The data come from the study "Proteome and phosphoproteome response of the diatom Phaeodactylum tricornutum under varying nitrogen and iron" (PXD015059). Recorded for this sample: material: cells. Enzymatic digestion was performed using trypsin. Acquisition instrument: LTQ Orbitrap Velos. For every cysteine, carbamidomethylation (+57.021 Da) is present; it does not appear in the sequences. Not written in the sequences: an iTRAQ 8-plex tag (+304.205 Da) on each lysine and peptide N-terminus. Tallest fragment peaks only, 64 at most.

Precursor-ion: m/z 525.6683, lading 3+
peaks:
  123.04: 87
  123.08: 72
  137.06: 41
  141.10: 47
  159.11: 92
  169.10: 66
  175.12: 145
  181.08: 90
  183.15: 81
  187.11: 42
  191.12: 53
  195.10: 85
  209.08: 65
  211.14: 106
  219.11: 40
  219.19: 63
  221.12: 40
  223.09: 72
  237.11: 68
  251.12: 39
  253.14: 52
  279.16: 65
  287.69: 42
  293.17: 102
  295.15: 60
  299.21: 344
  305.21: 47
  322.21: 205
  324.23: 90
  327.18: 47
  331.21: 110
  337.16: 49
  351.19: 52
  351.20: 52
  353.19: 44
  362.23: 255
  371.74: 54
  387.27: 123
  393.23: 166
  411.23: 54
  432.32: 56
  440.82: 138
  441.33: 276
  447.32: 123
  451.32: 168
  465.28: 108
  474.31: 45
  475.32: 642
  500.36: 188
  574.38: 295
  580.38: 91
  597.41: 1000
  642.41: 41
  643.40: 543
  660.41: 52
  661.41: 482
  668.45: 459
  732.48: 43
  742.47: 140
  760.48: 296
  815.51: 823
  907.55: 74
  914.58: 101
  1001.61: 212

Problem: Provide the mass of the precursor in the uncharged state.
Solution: M = (m/z − 1.00728) × 3 = 1573.983 Da.

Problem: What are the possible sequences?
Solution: GLVSVFAPLLVR, secure, 99%

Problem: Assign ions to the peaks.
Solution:
141.10	internal-AP-28
159.11	internal-VS-28
169.10	internal-AP
175.12	y1
183.15	internal-PL-28
187.11	internal-VS
191.12	internal-FA-28
211.14	internal-PL
219.11	internal-FA
299.21	y5^2
324.23	internal-PLL
362.23	b1
387.27	y3
447.32	a2
475.32	b2
500.36	y4
574.38	b3
580.38	y5-17
597.41	y5
643.40	b4-18
661.41	b4
668.45	y6
742.47	b5-18
760.48	b5
815.51	y7
907.55	b6
914.58	y8
1001.61	y9

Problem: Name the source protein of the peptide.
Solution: Condensin complex subunit 1 C-terminal domain-containing protein (SMC, B5Y4W4), residues 919 to 930.